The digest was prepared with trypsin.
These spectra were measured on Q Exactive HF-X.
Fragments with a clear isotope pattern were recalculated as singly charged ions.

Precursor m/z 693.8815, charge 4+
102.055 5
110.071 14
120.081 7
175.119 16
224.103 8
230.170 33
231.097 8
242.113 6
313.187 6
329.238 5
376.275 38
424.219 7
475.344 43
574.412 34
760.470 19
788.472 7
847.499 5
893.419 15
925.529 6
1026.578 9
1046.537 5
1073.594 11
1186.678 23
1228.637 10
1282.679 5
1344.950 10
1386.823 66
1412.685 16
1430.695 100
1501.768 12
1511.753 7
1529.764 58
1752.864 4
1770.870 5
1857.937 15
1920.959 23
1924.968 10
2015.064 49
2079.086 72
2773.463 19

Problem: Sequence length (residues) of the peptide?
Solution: 23 residues.

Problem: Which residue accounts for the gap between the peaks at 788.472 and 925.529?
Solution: They sit 137.057 apart, and that matches histidine (H) (residue mass 137.059).

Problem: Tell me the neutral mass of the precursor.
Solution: 2771.497 Da [(m/z − 1.00728) × 4].

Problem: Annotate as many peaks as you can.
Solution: 376.275 -> y1 +K[TMT6plex], 475.344 -> y2 +V, 574.412 -> y3 +V, 329.238 -> b1 +[TMT6plex]-V, 788.472 -> b6, 925.529 -> b7 +H, 1026.578 -> b8 +T, 1228.637 -> b10 +SD, 1430.695 -> b12 +SD, 1529.764 -> b13 +V, 1770.870 -> b16 +PSG, 1412.685 -> b12-18, 1511.753 -> b13-18, 1752.864 -> b16-18, 1501.768 -> a13, 224.103 -> internal-PSG-18, 231.097 -> internal-TE, 242.113 -> internal-PSG, 102.055 -> imm(E), 110.071 -> imm(H), 230.170 -> whole tag

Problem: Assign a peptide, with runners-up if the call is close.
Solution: [TMT6plex]-VTTVASHTSDSDVPSGVTEVVVK[TMT6plex] [confident]

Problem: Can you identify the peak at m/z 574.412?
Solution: You are looking at y3 at m/z 574.412, which corresponds to the last 3 residues (VVK), charge 1+.

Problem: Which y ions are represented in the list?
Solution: y1, y2 and y3.

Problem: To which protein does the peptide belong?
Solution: Clusterin (CLU, P10909), residues 386 to 408.